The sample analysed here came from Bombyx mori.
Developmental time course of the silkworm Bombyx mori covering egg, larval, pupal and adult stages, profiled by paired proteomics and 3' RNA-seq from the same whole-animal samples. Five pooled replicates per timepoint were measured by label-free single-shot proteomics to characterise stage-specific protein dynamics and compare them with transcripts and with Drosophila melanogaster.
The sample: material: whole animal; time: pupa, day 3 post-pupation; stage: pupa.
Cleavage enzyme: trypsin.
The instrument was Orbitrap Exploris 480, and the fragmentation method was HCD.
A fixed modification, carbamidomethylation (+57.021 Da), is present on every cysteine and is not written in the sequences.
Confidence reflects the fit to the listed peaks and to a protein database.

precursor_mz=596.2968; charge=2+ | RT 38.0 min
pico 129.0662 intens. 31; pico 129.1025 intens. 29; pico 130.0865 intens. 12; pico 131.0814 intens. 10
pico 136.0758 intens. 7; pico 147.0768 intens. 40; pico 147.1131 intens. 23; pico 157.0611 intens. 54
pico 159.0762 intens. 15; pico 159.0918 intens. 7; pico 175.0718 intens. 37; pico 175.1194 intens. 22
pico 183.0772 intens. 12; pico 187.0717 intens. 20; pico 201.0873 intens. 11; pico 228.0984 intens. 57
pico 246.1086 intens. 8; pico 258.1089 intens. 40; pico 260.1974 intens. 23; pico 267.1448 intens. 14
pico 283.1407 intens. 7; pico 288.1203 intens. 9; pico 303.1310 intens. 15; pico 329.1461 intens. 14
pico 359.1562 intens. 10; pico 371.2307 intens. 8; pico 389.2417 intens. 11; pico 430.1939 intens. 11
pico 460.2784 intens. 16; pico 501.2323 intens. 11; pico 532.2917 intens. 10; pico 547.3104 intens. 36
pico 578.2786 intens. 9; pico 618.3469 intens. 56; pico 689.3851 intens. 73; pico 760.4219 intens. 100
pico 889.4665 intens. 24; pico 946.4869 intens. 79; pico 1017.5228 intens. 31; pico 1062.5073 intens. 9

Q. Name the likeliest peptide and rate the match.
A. SSAGEAAASAELK (very high, 99%)

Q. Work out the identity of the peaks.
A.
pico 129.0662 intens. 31 int AG; pico 129.1025 intens. 29 y(1)-18; pico 130.0865 intens. 12 y(1)-17; pico 131.0814 intens. 10 int SA-28
pico 136.0758 intens. 7 ?; pico 147.0768 intens. 40 a(2); pico 147.1131 intens. 23 y(1); pico 157.0611 intens. 54 b(2)-18
pico 159.0762 intens. 15 int SA; pico 159.0918 intens. 7 ?; pico 175.0718 intens. 37 b(2); pico 175.1194 intens. 22 ?
pico 183.0772 intens. 12 int EA-18; pico 187.0717 intens. 20 int GE; pico 201.0873 intens. 11 int EA; pico 228.0984 intens. 57 b(3)-18
pico 246.1086 intens. 8 b(3); pico 258.1089 intens. 40 int AGE; pico 260.1974 intens. 23 y(2); pico 267.1448 intens. 14 ?
pico 283.1407 intens. 7 ?; pico 288.1203 intens. 9 int SAE; pico 303.1310 intens. 15 b(4); pico 329.1461 intens. 14 int AGEA
pico 359.1562 intens. 10 int ASAE; pico 371.2307 intens. 8 y(3)-18; pico 389.2417 intens. 11 y(3); pico 430.1939 intens. 11 ?
pico 460.2784 intens. 16 y(4); pico 501.2323 intens. 11 ?; pico 532.2917 intens. 10 ?; pico 547.3104 intens. 36 y(5)
pico 578.2786 intens. 9 ?; pico 618.3469 intens. 56 y(6); pico 689.3851 intens. 73 y(7); pico 760.4219 intens. 100 y(8)
pico 889.4665 intens. 24 y(9); pico 946.4869 intens. 79 y(10); pico 1017.5228 intens. 31 y(11); pico 1062.5073 intens. 9 ?

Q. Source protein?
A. KETTIN (Bmkettin, Q8T103), residues 4188 to 4200.

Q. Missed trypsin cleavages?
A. No site was missed.

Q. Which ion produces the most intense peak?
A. You are looking at y(8) at m/z 760.4219, which corresponds to the last 8 residues (AAASAELK), charge 1+.

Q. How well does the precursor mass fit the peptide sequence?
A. That is an error of +1.0 ppm, since the calculated m/z is 596.2962.